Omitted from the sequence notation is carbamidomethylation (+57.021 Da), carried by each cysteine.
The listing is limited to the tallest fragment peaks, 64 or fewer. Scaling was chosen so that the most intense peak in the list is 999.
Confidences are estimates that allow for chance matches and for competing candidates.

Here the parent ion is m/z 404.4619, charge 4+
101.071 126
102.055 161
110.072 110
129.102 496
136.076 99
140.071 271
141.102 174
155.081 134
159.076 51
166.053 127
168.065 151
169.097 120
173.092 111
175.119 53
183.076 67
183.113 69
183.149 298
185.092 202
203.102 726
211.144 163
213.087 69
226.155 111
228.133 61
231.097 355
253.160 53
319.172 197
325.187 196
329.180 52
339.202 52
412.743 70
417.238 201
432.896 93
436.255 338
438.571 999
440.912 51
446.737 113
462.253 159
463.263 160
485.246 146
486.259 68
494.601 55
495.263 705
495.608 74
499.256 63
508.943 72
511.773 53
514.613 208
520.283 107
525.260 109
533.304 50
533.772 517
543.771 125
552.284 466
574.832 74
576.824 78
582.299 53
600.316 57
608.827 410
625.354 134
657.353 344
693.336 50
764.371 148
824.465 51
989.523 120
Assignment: TEAPLNPKANREKM(+15.99) [99%]
Chemical formula: C67H115N21O23S
Explained intensity: 60%
Bond coverage: 9 of 13
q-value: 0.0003
Assigned peaks:
- 166.053: y1
- 693.336: y5
- 764.371: y6
- 446.737: y7++
- 989.523: y8
- 495.263: y8++
- 552.284: y9++
- 608.827: y10++
- 657.353: y11++
- 438.571: y11+++
- 329.180: y11++++
- 462.253: y12+++
- 231.097: b2
- 463.263: y8-CH4SO++
- 486.259: y8-H2O++
- 520.283: y9-CH4SO++
- 543.771: y9-NH3++
- 576.824: y10-CH4SO++
- 600.316: y10-NH3++
- 625.354: y11-CH4SO++
- 213.087: b2-H2O
- 203.102: a2
- 141.102: AP-CO internal
- 169.097: AP internal
- 183.149: PL-CO internal
- 211.144: PL internal
- 226.155: PK internal
- 228.133: LN internal
- 325.187: PLN internal
- 102.055: Imm-E

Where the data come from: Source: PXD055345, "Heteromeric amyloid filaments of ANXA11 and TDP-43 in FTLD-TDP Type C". Species of origin: Homo sapiens. Conditions of this sample: material: prefrontal cortex, sarkosyl-insoluble filament extract; clinical group: FTLD-TDP type C; extract: sarkosyl-insoluble, chymotrypsin digest; fraction: 1. The protease here was chymotrypsin. Spectra were acquired by HCD fragmentation; the instrument was Q Exactive Plus.